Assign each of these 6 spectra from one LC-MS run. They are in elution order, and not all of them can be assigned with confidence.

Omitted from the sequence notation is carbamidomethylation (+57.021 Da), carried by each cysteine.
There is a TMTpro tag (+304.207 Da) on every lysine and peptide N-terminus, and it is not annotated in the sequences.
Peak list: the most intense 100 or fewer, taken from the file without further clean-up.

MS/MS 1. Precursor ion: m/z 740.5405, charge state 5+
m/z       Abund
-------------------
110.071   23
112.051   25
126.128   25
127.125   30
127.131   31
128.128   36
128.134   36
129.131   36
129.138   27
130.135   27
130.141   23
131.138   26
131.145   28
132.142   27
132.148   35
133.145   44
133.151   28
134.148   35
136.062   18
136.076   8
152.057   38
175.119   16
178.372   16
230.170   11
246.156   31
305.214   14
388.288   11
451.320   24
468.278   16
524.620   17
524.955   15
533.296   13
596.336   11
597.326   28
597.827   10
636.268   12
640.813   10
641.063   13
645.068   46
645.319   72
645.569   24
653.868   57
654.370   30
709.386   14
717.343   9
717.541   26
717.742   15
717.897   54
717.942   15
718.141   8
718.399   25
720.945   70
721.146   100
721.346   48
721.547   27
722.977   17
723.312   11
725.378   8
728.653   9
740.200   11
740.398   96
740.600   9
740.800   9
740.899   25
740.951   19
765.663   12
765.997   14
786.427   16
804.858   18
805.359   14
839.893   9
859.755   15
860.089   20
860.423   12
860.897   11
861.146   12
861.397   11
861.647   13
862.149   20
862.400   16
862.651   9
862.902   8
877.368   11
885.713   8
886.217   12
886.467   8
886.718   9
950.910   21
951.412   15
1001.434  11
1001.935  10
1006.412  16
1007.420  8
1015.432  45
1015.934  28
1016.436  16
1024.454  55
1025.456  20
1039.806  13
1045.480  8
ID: YQEDS[Phospho]DPERSDYEEHQLQKEEEAR, probability 80%; or YQEDSDPERS[Phospho]DYEEHQLQKEEEAR, probability 15%
Protein: RNA demethylase ALKBH5 (Alkbh5, Q3TSG4); Measured neutral mass: 3697.666 Da
Peak labels, assuming the first:
  110.071 imm(H)
  126.128 reporter ion
  127.125 reporter ion
  127.131 reporter ion
  128.128 reporter ion
  128.134 reporter ion
  129.131 reporter ion
  129.138 reporter ion
  130.135 reporter ion
  130.141 reporter ion
  131.138 reporter ion
  131.145 reporter ion
  132.142 reporter ion
  132.148 reporter ion
  133.145 reporter ion
  133.151 reporter ion
  134.148 reporter ion
  136.076 imm(Y)
  175.119 y1
  246.156 y2
  305.214 tag ion
  468.278 b1
  524.620 y10 3+
  524.955 y10 3+ 13C
  533.296 y6 2+
  596.336 b2
  597.326 y7 2+
  597.827 y7 2+ 13C
  653.868 y8 2+
  654.370 y8 2+ 13C
  709.386 y9-NH3 2+
  717.897 y9 2+
  718.399 y9 2+ 13C
  720.945 parent-H3PO4 5+
  721.146 parent-H3PO4 5+ 13C
  721.346 parent-H3PO4 5+ 13C2
  721.547 parent-H3PO4 5+ 13C3
  725.378 b3
  786.427 y10 2+
  804.858 b11-H3PO4 2+
  805.359 b11-H3PO4 2+ 13C
  859.755 y18 3+
  860.089 y18 3+ 13C
  860.423 y18 3+ 13C2
  950.910 b13-H3PO4 2+
  951.412 b13-H3PO4 2+ 13C
  1015.432 b14-H3PO4 2+
  1015.934 b14-H3PO4 2+ 13C
  1016.436 b14-H3PO4 2+ 13C2
  1024.454 b6-H3PO4
  1025.456 b6-H3PO4 13C

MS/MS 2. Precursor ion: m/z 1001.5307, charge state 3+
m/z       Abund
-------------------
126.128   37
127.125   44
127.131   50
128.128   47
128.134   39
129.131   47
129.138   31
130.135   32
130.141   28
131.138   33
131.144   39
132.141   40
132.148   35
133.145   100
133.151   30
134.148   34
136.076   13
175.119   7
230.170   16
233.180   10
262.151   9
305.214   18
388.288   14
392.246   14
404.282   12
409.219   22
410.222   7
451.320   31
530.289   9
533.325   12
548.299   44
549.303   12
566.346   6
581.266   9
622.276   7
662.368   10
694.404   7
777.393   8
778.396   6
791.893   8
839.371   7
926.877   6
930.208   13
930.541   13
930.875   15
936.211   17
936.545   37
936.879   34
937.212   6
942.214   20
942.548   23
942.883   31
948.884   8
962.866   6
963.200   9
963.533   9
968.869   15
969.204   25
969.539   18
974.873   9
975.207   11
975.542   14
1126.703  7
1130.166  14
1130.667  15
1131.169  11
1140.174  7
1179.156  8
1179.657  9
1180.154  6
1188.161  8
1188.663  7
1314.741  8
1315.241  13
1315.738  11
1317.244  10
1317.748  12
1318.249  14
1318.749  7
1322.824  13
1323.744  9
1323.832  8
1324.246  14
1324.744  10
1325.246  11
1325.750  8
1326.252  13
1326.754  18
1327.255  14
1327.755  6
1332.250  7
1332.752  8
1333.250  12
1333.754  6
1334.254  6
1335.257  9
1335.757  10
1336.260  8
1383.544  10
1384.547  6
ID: SSS[Phospho]PVTELTARS[Phospho]PVKQDK, probability 75%; or SSSPVT[Phospho]ELTARS[Phospho]PVKQDK, probability 20%
Protein: Serine/arginine repetitive matrix protein 2 (Srrm2, Q8BTI8); Measured neutral mass: 3001.570 Da
Peak labels, assuming the first:
  126.128 reporter ion
  127.125 reporter ion
  127.131 reporter ion
  128.128 reporter ion
  128.134 reporter ion
  129.131 reporter ion
  129.138 reporter ion
  130.135 reporter ion
  130.141 reporter ion
  131.138 reporter ion
  131.144 reporter ion
  132.141 reporter ion
  132.148 reporter ion
  133.145 reporter ion
  133.151 reporter ion
  134.148 reporter ion
  305.214 tag ion
  392.246 b1
  451.320 y1
  548.299 b3-H3PO4
  549.303 b3-H3PO4 13C
  566.346 y2
  694.404 y3
  791.893 b12-H3PO4 2+
  968.869 parent-H3PO4 3+
  969.204 parent-H3PO4 3+ 13C
  969.539 parent-H3PO4 3+ 13C2
  1126.703 y4
  1130.166 y15-H3PO4 2+
  1130.667 y15-H3PO4 2+ 13C
  1131.169 y15-H3PO4 2+ 13C2
  1179.156 y15 2+
  1179.657 y15 2+ 13C
  1180.154 y15 2+ 13C2
  1322.824 y6
  1323.832 y6 13C

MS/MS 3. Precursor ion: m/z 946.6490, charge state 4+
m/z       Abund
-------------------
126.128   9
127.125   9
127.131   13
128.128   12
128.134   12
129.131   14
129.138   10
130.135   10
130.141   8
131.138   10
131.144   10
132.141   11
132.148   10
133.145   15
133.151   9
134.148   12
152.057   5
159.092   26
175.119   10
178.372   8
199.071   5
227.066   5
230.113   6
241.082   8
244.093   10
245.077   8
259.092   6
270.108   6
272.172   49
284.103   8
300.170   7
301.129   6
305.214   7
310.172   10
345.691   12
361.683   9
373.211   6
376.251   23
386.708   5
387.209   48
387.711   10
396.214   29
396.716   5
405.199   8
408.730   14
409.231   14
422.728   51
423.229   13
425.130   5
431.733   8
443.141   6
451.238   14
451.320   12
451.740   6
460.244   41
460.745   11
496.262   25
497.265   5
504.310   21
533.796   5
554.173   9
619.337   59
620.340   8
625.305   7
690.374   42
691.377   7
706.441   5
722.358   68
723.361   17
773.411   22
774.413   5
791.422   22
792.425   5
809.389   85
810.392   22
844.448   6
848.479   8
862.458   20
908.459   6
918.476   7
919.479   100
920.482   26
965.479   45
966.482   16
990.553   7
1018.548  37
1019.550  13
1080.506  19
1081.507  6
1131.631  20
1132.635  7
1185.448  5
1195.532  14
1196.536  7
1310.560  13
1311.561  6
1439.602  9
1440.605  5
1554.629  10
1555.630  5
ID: AQDATAGVLWNEEDT[Phospho]DEDEDDDGVSPESHPR, probability 99%
Formula: C146[13C]7H229N40[15N]2O68P; Matched intensity: 76%; Bond coverage: 23 of 30; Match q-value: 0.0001; Protein: 28S rRNA (cytosine-C(5))-methyltransferase (Nop2, Q922K7); Measured neutral mass: 3782.567 Da
Peak labels:
  126.128 reporter ion
  127.125 reporter ion
  127.131 reporter ion
  128.128 reporter ion
  128.134 reporter ion
  129.131 reporter ion
  129.138 reporter ion
  130.135 reporter ion
  130.141 reporter ion
  131.138 reporter ion
  131.144 reporter ion
  132.141 reporter ion
  132.148 reporter ion
  133.145 reporter ion
  133.151 reporter ion
  134.148 reporter ion
  159.092 imm(W)
  175.119 y1
  227.066 internal-ED-H2O
  230.113 internal-TAG
  241.082 internal-EE-H2O
  244.093 internal-QD
  245.077 internal-ED
  259.092 internal-EE
  272.172 y2
  300.170 internal-LW
  301.129 internal-WN
  305.214 tag ion
  361.683 y6 2+
  376.251 b1
  405.199 y7 2+
  409.231 y3
  496.262 y4
  497.265 y4 13C
  504.310 b2
  619.337 b3
  620.340 b3 13C
  625.305 y5
  690.374 b4
  691.377 b4 13C
  722.358 y6
  723.361 y6 13C
  773.411 b5-H2O
  774.413 b5-H2O 13C
  791.422 b5
  792.425 b5 13C
  809.389 y7
  810.392 y7 13C
  844.448 b6-H2O
  862.458 b6
  908.459 y8
  919.479 b7
  920.482 b7 13C
  965.479 y9
  966.482 y9 13C
  990.553 a8
  1018.548 b8
  1019.550 b8 13C
  1080.506 y10
  1081.507 y10 13C
  1131.631 b9
  1132.635 b9 13C
  1195.532 y11
  1196.536 y11 13C
  1310.560 y12
  1311.561 y12 13C
  1439.602 y13
  1440.605 y13 13C
  1554.629 y14
  1555.630 y14 13C

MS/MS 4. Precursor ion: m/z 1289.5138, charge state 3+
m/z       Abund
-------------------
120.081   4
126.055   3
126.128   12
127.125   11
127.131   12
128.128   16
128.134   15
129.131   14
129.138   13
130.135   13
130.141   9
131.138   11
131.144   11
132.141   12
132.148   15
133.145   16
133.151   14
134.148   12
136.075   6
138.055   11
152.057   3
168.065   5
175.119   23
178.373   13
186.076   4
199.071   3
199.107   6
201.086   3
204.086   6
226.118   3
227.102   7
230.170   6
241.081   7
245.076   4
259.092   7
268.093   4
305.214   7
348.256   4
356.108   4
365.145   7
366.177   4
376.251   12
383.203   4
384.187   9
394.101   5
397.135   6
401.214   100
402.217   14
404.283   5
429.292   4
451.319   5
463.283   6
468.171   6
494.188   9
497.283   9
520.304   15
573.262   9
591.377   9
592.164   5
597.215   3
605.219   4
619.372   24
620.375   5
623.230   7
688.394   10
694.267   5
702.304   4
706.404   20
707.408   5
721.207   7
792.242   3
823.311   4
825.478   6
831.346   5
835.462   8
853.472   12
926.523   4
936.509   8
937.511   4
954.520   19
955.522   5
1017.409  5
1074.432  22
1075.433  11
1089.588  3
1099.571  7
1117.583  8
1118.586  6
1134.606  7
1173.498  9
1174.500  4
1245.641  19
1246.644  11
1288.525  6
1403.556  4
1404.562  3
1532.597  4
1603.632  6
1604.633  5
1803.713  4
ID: ASGVSFTYQPES[Phospho]S[Phospho]EEAEAEDDVGGEEEGDPER, probability 99%
Formula: C147[13C]7H231N37[15N]2O73P2; Matched intensity: 82%; Bond coverage: 21 of 31; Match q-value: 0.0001; Protein: Glutamate rich 1 (Erich1, E9PY43); Measured neutral mass: 3865.520 Da
Peak labels:
  120.081 imm(F)
  126.128 reporter ion
  127.125 reporter ion
  127.131 reporter ion
  128.128 reporter ion
  128.134 reporter ion
  129.131 reporter ion
  129.138 reporter ion
  130.135 reporter ion
  130.141 reporter ion
  131.138 reporter ion
  131.144 reporter ion
  132.141 reporter ion
  132.148 reporter ion
  133.145 reporter ion
  133.151 reporter ion
  134.148 reporter ion
  136.075 imm(Y)
  175.119 y1
  199.107 internal-PE-CO
  201.086 internal-EA
  226.118 internal-QP
  227.102 internal-PE
  241.081 internal-EE-H2O
  245.076 internal-ED
  259.092 internal-EE
  305.214 tag ion
  348.256 a1
  376.251 b1
  383.203 y3-H2O
  384.187 y3-NH3
  394.101 internal-PES[Phospho]
  401.214 y3
  402.217 y3 13C
  463.283 b2
  520.304 b3
  573.262 y5
  591.377 a4
  619.372 b4
  620.375 b4 13C
  688.394 b5-H2O
  702.304 y6
  706.404 b5
  707.408 b5 13C
  825.478 a6
  831.346 y7
  835.462 b6-H2O
  853.472 b6
  926.523 a7
  936.509 b7-H2O
  937.511 b7-H2O 13C
  954.520 b7
  955.522 b7 13C
  1017.409 y9
  1074.432 y10
  1075.433 y10 13C
  1089.588 a8
  1099.571 b8-H2O
  1117.583 b8
  1118.586 b8 13C
  1173.498 y11
  1174.500 y11 13C
  1245.641 b9
  1246.644 b9 13C
  1403.556 y13
  1404.562 y13 13C
  1532.597 y14
  1603.632 y15
  1604.633 y15 13C
  1803.713 y17

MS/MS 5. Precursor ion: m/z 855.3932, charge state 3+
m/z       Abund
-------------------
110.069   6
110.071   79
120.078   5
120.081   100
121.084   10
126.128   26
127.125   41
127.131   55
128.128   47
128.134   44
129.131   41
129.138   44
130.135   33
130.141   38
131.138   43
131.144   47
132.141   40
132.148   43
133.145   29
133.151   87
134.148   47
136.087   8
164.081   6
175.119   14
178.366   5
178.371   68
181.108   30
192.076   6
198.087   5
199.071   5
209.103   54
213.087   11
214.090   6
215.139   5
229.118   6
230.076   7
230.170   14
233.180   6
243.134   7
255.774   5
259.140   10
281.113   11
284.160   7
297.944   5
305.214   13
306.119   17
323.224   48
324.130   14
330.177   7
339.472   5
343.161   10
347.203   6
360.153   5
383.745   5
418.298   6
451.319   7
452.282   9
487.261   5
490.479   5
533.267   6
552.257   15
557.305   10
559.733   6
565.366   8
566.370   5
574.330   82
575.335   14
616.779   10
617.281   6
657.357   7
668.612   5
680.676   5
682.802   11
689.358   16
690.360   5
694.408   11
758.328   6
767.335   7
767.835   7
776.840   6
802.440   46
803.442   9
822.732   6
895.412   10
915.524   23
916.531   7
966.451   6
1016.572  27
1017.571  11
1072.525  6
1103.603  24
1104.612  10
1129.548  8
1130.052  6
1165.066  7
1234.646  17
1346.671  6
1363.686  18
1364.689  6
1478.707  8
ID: HADGS[Phospho]FSDEMSTILDNLATR, probability 55%; or HADGSFS[Phospho]DEMSTILDNLATR, probability 45%
Protein: Pro-glucagon (Gcg, P55095); Measured neutral mass: 2563.158 Da
Peak labels, assuming the first:
  110.071 imm(H)
  120.081 imm(F)
  121.084 imm(F) 13C
  126.128 reporter ion
  127.125 reporter ion
  127.131 reporter ion
  128.128 reporter ion
  128.134 reporter ion
  129.131 reporter ion
  129.138 reporter ion
  130.135 reporter ion
  130.141 reporter ion
  131.138 reporter ion
  131.144 reporter ion
  132.141 reporter ion
  132.148 reporter ion
  133.145 reporter ion
  133.151 reporter ion
  134.148 reporter ion
  175.119 y1
  215.139 internal-TI
  229.118 internal-LD
  230.076 internal-DN
  259.140 y2-NH3
  305.214 tag ion
  330.177 y3-NH3
  343.161 internal-LDN
  347.203 y3
  552.257 b8-H3PO4 2+
  557.305 y5-NH3
  574.330 y5
  575.335 y5 13C
  616.779 b9-H3PO4 2+
  617.281 b9-H3PO4 2+ 13C
  689.358 y6
  690.360 y6 13C
  802.440 y7
  803.442 y7 13C
  822.732 parent-H3PO4 3+
  915.524 y8
  916.531 y8 13C
  1016.572 y9
  1017.571 y9 13C
  1103.603 y10
  1104.612 y10 13C
  1234.646 y11
  1346.671 y12-NH3
  1363.686 y12
  1364.689 y12 13C
  1478.707 y13

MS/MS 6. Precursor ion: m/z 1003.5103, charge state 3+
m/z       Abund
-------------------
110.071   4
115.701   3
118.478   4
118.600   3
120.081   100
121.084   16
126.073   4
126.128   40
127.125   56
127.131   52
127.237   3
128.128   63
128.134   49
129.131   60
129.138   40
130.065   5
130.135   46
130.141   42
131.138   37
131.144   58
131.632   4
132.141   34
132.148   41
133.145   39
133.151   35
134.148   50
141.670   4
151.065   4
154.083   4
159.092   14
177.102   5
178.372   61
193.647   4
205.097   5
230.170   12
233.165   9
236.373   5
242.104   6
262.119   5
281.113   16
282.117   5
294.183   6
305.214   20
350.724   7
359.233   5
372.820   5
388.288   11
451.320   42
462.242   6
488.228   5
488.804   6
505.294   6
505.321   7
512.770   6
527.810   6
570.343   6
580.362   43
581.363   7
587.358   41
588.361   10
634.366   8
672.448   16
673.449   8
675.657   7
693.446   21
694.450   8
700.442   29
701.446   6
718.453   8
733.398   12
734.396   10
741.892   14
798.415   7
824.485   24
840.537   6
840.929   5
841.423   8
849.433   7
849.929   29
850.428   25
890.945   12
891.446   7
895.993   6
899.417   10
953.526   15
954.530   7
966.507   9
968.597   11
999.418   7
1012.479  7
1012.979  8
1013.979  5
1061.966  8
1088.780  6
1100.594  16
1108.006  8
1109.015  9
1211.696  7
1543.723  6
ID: RGS[Phospho]LPAGAGWQNTDLFEMIEK, probability 98%
Formula: C118[13C]14H209N30[15N]4O41PS; Matched intensity: 70%; Bond coverage: 8 of 20; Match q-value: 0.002; Protein: Isoform 3 of Rap1 GTPase-activating protein 1 (Rap1gap, A2ALS5-3); Measured neutral mass: 3007.509 Da
Peak labels:
  120.081 imm(F)
  121.084 imm(F) 13C
  126.128 reporter ion
  127.125 reporter ion
  127.131 reporter ion
  128.128 reporter ion
  128.134 reporter ion
  129.131 reporter ion
  129.138 reporter ion
  130.135 reporter ion
  130.141 reporter ion
  131.138 reporter ion
  131.144 reporter ion
  132.141 reporter ion
  132.148 reporter ion
  133.145 reporter ion
  133.151 reporter ion
  134.148 reporter ion
  159.092 imm(W)
  294.183 b3-H3PO4 2+
  305.214 tag ion
  350.724 b4-H3PO4 2+
  451.320 y1
  580.362 y2
  581.363 y2 13C
  587.358 b3-H3PO4
  588.361 b3-H3PO4 13C
  693.446 y3
  694.450 y3 13C
  700.442 b4-H3PO4
  701.446 b4-H3PO4 13C
  798.415 b4
  824.485 y4
  849.433 b14-H3PO4 2+
  953.526 y5
  954.530 y5 13C
  966.507 b6
  1100.594 y6

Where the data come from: Material from Mus musculus was analysed. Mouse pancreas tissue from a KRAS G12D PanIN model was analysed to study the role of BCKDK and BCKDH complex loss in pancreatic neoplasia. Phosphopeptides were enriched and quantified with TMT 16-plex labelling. The sample: material: pancreas tissue; extract: phosphopeptide enrichment (Fe-NTA). Enzymatic digestion was performed using trypsin. Spectra were recorded on Orbitrap Fusion Lumos using HCD fragmentation.